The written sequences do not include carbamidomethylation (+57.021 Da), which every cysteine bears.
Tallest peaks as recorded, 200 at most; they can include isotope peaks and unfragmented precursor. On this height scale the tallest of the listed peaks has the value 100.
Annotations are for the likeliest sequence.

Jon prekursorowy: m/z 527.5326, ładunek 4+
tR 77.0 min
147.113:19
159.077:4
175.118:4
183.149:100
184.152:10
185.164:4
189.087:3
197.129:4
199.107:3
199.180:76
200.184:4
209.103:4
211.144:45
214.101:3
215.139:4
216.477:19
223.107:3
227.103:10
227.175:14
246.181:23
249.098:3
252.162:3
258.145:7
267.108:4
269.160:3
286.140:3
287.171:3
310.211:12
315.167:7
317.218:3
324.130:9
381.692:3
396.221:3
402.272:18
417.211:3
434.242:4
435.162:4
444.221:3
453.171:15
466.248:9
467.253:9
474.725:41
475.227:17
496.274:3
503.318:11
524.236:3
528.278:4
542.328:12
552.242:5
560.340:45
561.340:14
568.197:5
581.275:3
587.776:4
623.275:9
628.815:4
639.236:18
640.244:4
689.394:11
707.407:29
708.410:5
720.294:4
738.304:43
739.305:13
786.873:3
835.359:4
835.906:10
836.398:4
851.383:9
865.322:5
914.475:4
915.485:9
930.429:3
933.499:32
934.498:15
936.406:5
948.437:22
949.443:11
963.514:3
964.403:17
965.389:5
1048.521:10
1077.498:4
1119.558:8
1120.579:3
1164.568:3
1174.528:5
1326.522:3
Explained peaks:
147.11 → y1
246.18 → y2
402.27 → y4
503.32 → y5
252.16 → y5^2
560.34 → y6
707.41 → y7
933.50 → y9
467.25 → y9^2
1048.52 → y10
1119.56 → y11
628.82 → y12^2
835.91 → y16^2
227.18 → b2
542.33 → y6-H2O
689.39 → y7-H2O
915.49 → y9-H2O
199.18 → a2
258.15 → int(TGV)
286.14 → int(VAD)
310.21 → int(PIV)
315.17 → int(GTGV)
324.13 → int(HAD)
453.17 → int(ADEH)
496.27 → int(PIVAD)
200.18 → a2 iso1
561.34 → y6 iso1
708.41 → y7 iso1
934.50 → y9 iso1
Sequence: LIPIVADEHADPEFGTGVVK [0.99]
Modified residues: none | Molecular formula: C96H151N23O30 | Error: +0.7 ppm | Explained intensity: 44% | Cleavages seen: 12 of 19 | Source protein: Valine--tRNA ligase (valS, Q8DSL1) | Measured neutral mass: 2106.101 Da | Residues the ladder does not order: P3-I4, V5-E8, P12-E13, G17-V18

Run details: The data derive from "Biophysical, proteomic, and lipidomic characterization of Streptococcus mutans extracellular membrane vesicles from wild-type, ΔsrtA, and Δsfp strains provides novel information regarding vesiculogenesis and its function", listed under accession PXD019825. The material is from Streptococcus mutans serotype C. Experimental condition: material: cytoplasmic membrane; medium: Terleckyj defined medium; genotype: srtA deletion. Proteolytic enzyme: trypsin. The measurements were made on Q Exactive HF.